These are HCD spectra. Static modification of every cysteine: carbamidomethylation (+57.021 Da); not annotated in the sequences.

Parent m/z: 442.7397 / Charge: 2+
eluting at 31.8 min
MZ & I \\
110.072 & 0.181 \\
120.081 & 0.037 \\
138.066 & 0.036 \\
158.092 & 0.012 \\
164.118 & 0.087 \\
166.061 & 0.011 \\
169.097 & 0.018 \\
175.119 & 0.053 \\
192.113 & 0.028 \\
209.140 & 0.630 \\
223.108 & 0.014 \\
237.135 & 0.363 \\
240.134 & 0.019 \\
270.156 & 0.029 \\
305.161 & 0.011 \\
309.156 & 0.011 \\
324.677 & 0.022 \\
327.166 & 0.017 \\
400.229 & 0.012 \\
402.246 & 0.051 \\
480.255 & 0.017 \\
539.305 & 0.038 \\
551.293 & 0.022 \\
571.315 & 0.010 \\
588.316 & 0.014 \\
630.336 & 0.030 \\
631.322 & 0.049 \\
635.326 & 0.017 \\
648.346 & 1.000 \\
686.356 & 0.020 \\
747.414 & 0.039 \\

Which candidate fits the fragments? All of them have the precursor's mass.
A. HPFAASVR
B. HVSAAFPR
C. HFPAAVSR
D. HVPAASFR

Answer: D
Ion matches (b and y): 2 for A, 5 for B, 2 for C and 7 for D.

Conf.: secure
Fragment ions: [(110.072, "immonium H"), (120.081, "immonium F"), (158.092, "y1-NH3"), (169.097, "internal PA"), (175.119, "y1"), (209.140, "a2"), (237.135, "b2"), (240.134, "internal PAA"), (305.161, "y2-NH3"), (324.677, "y6²⁺"), (327.166, "internal PAAS"), (480.255, "y4"), (551.293, "y5"), (630.336, "y6-H2O"), (631.322, "y6-NH3"), (648.346, "y6"), (747.414, "y7")]